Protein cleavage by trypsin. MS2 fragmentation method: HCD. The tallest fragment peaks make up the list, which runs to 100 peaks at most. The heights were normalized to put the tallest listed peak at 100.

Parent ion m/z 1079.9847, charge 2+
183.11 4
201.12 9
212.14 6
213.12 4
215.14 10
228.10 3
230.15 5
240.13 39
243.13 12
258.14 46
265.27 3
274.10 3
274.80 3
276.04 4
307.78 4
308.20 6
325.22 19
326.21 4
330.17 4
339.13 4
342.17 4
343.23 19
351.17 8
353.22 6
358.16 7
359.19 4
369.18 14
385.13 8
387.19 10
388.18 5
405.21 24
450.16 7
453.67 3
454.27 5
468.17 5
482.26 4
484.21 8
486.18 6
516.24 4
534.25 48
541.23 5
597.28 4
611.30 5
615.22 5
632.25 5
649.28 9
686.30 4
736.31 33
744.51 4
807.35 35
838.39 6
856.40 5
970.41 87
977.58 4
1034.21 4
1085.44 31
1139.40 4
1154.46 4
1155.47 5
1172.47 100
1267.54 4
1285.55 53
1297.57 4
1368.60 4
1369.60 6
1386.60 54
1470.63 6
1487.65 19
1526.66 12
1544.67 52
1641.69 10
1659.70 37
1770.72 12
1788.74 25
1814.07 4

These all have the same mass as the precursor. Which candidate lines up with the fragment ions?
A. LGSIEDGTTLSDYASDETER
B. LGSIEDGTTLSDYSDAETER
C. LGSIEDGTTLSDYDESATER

Select A (LGSIEDGTTLSDYASDETER). The counts of b and y ions that match are 15 for A, 13 for B and 12 for C.

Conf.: almost certain, 99%
Assigned peaks:
| m/z | ion |
|---|---|
| 183.11 | SI-H2O internal |
| 201.12 | SI internal |
| 215.14 | TL internal |
| 230.15 | a3 |
| 240.13 | b3-H2O |
| 243.13 | IE internal |
| 258.14 | b3 |
| 274.10 | DGT internal |
| 330.17 | SIE internal |
| 353.22 | b4-H2O |
| 358.16 | IED internal |
| 387.19 | GSIE internal |
| 388.18 | y3-NH3 |
| 405.21 | y3 |
| 482.26 | b5-H2O |
| 516.24 | y4-H2O |
| 534.25 | y4 |
| 597.28 | b6-H2O |
| 632.25 | y5-NH3 |
| 649.28 | y5 |
| 736.31 | y6 |
| 807.35 | y7 |
| 856.40 | b9-H2O |
| 970.41 | y8 |
| 1085.44 | y9 |
| 1154.46 | y10-H2O |
| 1155.47 | y10-H2O isotope |
| 1172.47 | y10 |
| 1267.54 | y11-H2O |
| 1285.55 | y11 |
| 1368.60 | y12-H2O |
| 1369.60 | y12-H2O isotope |
| 1386.60 | y12 |
| 1470.63 | y13-NH3 |
| 1487.65 | y13 |
| 1526.66 | y14-H2O |
| 1544.67 | y14 |
| 1641.69 | y15-H2O |
| 1659.70 | y15 |
| 1770.72 | y16-H2O |
| 1788.74 | y16 |